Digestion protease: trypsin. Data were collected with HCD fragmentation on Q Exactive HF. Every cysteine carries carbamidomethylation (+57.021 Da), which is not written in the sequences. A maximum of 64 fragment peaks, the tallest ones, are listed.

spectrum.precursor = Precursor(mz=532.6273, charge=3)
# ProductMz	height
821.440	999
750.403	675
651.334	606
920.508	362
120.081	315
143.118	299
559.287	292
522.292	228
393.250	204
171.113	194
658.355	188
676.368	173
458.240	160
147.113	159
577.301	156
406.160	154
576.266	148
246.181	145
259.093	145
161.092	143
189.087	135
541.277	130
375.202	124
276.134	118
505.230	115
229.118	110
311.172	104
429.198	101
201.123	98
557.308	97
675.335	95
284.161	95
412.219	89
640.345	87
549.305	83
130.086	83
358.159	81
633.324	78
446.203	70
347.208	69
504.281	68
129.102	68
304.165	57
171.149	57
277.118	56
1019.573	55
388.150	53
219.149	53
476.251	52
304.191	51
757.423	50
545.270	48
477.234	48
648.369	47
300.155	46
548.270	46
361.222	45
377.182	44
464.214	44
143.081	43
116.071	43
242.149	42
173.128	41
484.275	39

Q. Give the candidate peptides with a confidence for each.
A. {"TSIAGFVVAVEEFVK": 0.99}

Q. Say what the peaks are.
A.
120.081 → imm(F)
129.102 → y1-H2O
130.086 → y1-NH3
143.118 → internal-VA-CO
147.113 → y1
161.092 → a2
171.113 → internal-VA
173.128 → internal-SI-CO
189.087 → b2
201.123 → internal-SI
229.118 → internal-VE
242.149 → internal-IAG
246.181 → y2
259.093 → internal-EE
276.134 → internal-AGF
277.118 → internal-EF
284.161 → b3-H2O
300.155 → internal-AVE
304.165 → internal-GFV
358.159 → internal-VEE
375.202 → internal-AGFV
388.150 → internal-EEF-H2O
393.250 → y3
406.160 → internal-EEF
412.219 → b5-H2O
429.198 → internal-AVEE
504.281 → y4-H2O
505.230 → internal-VEEF
522.292 → y4
549.305 → a6
559.287 → b6-H2O
577.301 → b6
633.324 → y5-H2O
648.369 → a7
651.334 → y5
658.355 → b7-H2O
676.368 → b7
750.403 → y6
757.423 → b8-H2O
821.440 → y7
920.508 → y8
1019.573 → y9

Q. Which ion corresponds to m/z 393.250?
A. That peak, m/z 393.250, is y3: the last 3 residues (FVK), charge 1+.

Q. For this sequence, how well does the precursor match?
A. By calculation the m/z is 532.6275, which means an error of -0.4 ppm.

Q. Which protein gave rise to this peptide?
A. Succinyl-diaminopimelate desuccinylase (dapE, Q0KA02), residues 110 to 124.